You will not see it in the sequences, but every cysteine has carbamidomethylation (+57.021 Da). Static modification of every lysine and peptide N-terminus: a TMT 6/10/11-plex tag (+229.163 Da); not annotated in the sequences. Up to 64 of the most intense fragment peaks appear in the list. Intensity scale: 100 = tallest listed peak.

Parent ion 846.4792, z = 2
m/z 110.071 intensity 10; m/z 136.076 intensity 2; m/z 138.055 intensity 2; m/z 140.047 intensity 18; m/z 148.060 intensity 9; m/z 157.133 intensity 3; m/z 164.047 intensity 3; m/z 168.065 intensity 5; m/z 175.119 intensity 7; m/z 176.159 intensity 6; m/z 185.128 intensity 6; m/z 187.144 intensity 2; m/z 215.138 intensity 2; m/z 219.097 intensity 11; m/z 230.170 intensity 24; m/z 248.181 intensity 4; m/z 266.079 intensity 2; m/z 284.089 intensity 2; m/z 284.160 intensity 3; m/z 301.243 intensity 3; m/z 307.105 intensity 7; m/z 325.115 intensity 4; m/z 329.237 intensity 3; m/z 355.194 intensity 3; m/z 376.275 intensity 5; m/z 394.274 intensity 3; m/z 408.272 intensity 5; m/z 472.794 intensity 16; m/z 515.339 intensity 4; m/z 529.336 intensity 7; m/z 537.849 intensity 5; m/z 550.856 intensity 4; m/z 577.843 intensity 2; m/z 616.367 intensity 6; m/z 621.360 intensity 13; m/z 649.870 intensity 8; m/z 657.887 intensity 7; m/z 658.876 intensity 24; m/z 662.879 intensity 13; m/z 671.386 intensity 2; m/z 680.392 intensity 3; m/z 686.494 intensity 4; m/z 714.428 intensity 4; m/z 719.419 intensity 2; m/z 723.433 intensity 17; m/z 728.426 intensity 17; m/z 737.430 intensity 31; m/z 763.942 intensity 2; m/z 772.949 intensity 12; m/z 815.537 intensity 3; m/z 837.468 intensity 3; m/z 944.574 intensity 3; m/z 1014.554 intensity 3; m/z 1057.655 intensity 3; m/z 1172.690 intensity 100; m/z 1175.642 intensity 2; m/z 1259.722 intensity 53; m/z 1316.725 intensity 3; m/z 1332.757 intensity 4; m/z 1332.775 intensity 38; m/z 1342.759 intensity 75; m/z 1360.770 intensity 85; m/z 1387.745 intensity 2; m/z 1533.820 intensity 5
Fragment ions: {"y1+ +E": 148.06, "y2+ +A": 219.10, "b1+ +V": 329.24, "b2+ +K": 686.49, "b3+ +E": 815.54, "b4+ +E": 944.57, "b5+ +L": 1057.66, "b5++": 529.34, "b6+ +D": 1172.69, "b7+ +S": 1259.72, "b8+ +T": 1360.77, "b9++ +L": 737.43, "b10++ +A": 772.95, "b6-H2O++": 577.84, "b7-H2O++": 621.36, "b8-H2O+": 1342.76, "b9-H2O++": 728.43, "b10-H2O++": 763.94, "a1+": 301.24, "a8+": 1332.78, "parent-H2O++": 837.47, "int(LA-CO)": 157.13, "int(LA)": 185.13, "int(TL-CO)": 187.14, "int(TL)": 215.14, "intact tag": 230.17}
Putative peptide: VKEELDSTLAE
Conf.: almost certain
Could also be: n/a
Calculated monoisotopic mass: 1690.9395 Da
Error: +2.6 ppm
Cleavages seen: 10 of 10
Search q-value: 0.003
Species: Nematostella vectensis
Cleavage: one end was not made by the enzyme

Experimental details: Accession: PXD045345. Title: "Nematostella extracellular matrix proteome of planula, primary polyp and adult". organism=Nematostella vectensis. Sample conditions: material: decellularized mesoglea (extracellular matrix). The peptides result from digestion with trypsin. Instrument | Q Exactive.